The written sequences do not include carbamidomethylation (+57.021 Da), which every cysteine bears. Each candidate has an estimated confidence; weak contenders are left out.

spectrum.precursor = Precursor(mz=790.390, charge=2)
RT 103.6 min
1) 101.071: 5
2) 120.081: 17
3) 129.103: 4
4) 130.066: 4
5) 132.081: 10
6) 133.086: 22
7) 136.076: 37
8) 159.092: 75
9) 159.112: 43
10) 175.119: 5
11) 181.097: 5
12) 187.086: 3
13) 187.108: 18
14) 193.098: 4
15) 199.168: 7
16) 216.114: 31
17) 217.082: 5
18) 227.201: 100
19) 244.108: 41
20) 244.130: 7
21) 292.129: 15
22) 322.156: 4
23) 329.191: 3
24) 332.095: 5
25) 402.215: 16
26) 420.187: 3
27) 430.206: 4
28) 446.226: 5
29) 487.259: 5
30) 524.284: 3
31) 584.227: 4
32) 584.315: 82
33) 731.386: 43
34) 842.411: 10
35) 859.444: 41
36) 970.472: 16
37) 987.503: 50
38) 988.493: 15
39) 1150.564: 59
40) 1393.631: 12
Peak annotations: {"y1 +R": 175.12, "y3 +GP": 329.19, "y5 +GT": 487.26, "y6 +P": 584.32, "y7 +F": 731.39, "y8 +Q": 859.44, "y9 +Q": 987.50, "y10 +Y": 1150.56, "b2 +SV": 187.11, "b3 +G": 244.13, "b4 +W": 430.21, "y8-17": 842.41, "y9-17": 970.47, "a2": 159.11, "a4": 402.22, "int(GW-28)": 216.11, "int(GW)": 244.11, "int(YQ)": 292.13, "int(YQQ)": 420.19, "imm(Q)": 101.07, "imm(F)": 120.08, "imm(Y)": 136.08, "imm(W)": 159.09}
Best match: SVGWYQQFPGTGPR
P(correct): 0.99
Matched intensity: 75%
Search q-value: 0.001
Stretches of unproven order: S1-V2, G10-T11, G12-P13

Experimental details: Sample from Canis lupus familiaris. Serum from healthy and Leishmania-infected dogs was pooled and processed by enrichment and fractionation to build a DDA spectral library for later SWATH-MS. Sample details: material: serum; extract: SCX elution 100 mM NH4HCO3. Proteins were subjected to digestion with trypsin. Measured on Q Exactive.